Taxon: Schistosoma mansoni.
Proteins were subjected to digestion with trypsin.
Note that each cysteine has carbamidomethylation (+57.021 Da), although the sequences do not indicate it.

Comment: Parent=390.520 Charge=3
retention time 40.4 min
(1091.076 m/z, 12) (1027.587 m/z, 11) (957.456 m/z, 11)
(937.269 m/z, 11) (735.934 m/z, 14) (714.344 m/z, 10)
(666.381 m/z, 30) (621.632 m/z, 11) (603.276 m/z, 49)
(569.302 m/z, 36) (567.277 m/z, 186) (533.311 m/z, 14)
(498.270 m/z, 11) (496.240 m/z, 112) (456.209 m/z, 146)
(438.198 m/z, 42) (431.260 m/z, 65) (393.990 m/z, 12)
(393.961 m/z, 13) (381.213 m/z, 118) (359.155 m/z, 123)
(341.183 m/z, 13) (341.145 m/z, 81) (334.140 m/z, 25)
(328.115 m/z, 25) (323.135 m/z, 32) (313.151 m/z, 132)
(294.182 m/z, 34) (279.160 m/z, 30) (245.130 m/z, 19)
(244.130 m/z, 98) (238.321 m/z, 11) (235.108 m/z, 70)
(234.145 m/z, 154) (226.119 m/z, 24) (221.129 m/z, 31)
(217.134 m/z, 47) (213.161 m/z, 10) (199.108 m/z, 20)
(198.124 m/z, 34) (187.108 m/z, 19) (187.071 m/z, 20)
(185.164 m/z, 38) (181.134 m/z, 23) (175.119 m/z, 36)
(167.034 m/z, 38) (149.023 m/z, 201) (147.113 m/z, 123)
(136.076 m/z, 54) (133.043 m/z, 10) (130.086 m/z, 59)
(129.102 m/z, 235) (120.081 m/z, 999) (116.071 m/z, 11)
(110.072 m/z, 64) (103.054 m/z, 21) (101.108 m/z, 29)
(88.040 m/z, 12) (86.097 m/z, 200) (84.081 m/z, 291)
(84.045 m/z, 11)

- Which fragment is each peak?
  y1 +K at 147.113, y2 +S at 234.145, y3 +F at 381.213, y4 +D at 496.240, y5 +A at 567.277, y6 +F at 714.344, b2 +KD at 244.130, b3 +D at 359.155, b4 +P at 456.209, b5 +F at 603.276, y1-18 at 129.102, y1-17 at 130.086, b2-18 at 226.119, b3-18 at 341.145, b4-18 at 438.198, a1 at 101.108, int AD at 187.071, int PF-28 at 217.134, int FS at 235.108, int PF at 245.130, int DDP at 328.115, int FAD at 334.140, imm K-17 at 84.081, imm D at 88.040, imm F at 120.081

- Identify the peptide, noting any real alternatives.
  - KDDPFADFSK, 0.99